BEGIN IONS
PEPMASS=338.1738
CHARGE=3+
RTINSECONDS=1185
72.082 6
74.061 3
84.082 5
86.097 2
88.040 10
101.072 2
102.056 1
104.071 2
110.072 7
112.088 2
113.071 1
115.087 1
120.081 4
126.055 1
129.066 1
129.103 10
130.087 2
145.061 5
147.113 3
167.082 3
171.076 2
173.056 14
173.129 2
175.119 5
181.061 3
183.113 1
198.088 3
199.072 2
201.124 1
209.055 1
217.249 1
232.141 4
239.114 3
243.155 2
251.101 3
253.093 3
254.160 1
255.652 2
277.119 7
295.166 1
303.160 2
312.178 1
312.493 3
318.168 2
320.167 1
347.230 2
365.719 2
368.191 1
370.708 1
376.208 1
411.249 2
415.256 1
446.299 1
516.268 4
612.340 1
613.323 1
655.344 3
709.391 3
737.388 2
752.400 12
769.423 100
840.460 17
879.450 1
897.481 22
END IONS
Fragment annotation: 175.119 y1+ +R; 232.141 y2+ +G; 516.268 y4+ +FH; 769.423 y6+ +PR; 840.460 y7+ +A; 897.481 y8+ +G; 173.056 b2+ +DG; 655.344 y5-NH3+; 752.400 y6-NH3+; 88.040 a1+; 145.061 a2+; 101.072 internal GA-CO; 129.066 internal GA; 254.160 internal PR; 110.072 imm(H); 112.088 imm(R-NH3); 120.081 imm(F)
Best match: DGAPRFHGR (very high)
Formula: C43H65N17O12; Theoretical neutral mass: 1011.4999 Da; Mass error: -0.3 ppm; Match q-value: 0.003; Protein: Immunoglobulin superfamily member 11 (IGSF11, Q5DX21); Organism: Homo sapiens; Neutral mass: 1011.500 Da; Stretches of unproven order: P4-R5, F6-H7

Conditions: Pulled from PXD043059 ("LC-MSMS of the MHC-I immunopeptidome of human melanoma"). The sample comes from Homo sapiens. The study maps the MHC class I immunopeptidome of human melanoma to identify tumor antigens for immunotherapy. HLA class I-bound peptides were immunopurified and sequenced by LC-MS/MS, and the peptides were identified against sample-specific databases built from RNA-sequencing. The deposited runs come from several melanoma samples (cell lines or tumor tissues), each injected once or twice, with no treatment groups. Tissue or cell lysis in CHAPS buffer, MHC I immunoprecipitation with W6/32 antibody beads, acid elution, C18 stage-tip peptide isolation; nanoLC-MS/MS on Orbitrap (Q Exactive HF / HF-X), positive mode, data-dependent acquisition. Recorded for this sample: extract: MHC class I immunoprecipitated peptides. No enzymatic digestion preceded the measurement of these peptides.